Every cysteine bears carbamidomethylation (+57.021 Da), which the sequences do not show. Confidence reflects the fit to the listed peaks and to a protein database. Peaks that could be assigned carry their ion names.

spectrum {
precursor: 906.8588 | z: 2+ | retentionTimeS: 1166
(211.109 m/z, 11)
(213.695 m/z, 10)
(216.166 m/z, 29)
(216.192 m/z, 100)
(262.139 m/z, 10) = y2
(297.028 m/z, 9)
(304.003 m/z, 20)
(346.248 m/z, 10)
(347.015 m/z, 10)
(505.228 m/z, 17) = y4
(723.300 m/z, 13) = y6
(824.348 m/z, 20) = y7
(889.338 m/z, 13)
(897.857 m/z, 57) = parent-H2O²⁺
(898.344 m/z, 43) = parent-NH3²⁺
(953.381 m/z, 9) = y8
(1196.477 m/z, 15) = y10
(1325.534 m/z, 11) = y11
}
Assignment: QEETENEETSMNEDK - 99%
Modifications: none | Formula: C69H109N19O36S | Theoretical neutral mass: 1811.7003 Da | Error: +1.5 ppm | Share of listed intensity explained: 48% | Bonds covered: 7 of 14 | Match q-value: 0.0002 | Source protein: Endoplasmic reticulum junction formation protein lunapark (LNPK, F6RBJ1) | Residues: 394-408 | Organism: Bos taurus

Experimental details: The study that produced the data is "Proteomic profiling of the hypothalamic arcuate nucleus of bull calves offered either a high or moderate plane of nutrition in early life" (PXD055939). In terms of species, the sample is from Bos taurus. Recorded for this sample: material: hypothalamic arcuate nucleus. Digestion of the proteins employed trypsin. Instrument: Q Exactive HF (fragmentation by HCD).